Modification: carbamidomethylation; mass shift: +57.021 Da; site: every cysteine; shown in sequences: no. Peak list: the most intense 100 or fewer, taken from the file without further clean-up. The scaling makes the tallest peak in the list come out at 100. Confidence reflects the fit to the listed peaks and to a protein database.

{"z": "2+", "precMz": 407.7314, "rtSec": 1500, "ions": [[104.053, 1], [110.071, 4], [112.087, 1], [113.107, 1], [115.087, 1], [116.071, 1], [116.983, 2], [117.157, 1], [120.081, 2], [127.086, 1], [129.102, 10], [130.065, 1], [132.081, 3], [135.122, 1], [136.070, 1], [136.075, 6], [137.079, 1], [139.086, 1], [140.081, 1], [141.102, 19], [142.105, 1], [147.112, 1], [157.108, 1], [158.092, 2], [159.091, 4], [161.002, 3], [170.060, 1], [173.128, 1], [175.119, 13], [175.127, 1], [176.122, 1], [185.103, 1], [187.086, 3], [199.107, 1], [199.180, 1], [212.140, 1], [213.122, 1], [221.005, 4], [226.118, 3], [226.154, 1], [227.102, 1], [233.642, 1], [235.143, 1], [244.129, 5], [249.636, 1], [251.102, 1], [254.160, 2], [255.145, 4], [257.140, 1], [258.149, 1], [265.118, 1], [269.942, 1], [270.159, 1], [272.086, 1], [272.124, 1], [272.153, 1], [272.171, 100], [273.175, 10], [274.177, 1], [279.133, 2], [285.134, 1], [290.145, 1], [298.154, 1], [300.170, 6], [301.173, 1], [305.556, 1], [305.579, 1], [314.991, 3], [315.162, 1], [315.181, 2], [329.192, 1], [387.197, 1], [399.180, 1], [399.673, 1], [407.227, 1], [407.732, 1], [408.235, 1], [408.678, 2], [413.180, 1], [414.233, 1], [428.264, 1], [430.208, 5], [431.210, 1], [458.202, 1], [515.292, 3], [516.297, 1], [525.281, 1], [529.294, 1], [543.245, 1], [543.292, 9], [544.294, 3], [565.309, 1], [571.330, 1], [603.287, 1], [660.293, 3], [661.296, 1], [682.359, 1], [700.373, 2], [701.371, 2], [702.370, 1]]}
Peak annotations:
- y1+ +R, 175.119
- y2+ +P, 272.171
- b4+, 430.208
- b5+ +L, 543.292
- b5++, 272.153
- y1-H2O+, 157.108
- y1-NH3+, 158.092
- y2-H2O+, 254.160
- y2-NH3+, 255.145
- b4-NH3+, 413.180
- b5-H2O+, 525.281
- a3+, 315.181
- a5+, 515.292
- prec++, 407.732
- RASL internal, 428.264
- imm(R-NH3), 112.087
- y1+ isotope, 176.122
- y2+ isotope, 273.175
- y2+ 2nd isotope, 274.177
- prec++ isotope, 408.235
- b4+ isotope, 431.210
- a5+ isotope, 516.297
- b5+ isotope, 544.294
Proposed peptide: DRASLPR
Chance of being right: 85%
Lower-ranked matches: LRASDPR (confidence 5%)
PTMs: none | Chemical formula: C33H59N13O11 | Precursor mass error: +3.1 ppm | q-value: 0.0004 | From protein: Luteinizing hormone beta (Lhb, A0A571BEL8) | Protein positions: 228-234 | Protein's organism: Mus musculus | Measured neutral mass: 813.448 Da | Order not shown by the fragments: D1-S4

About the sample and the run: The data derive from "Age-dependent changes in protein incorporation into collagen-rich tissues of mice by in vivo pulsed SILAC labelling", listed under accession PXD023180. The origin of the sample is Mus musculus. The sample: treatment: pulsed SILAC heavy lysine diet. Proteins were digested with trypsin. Acquired with HCD fragmentation.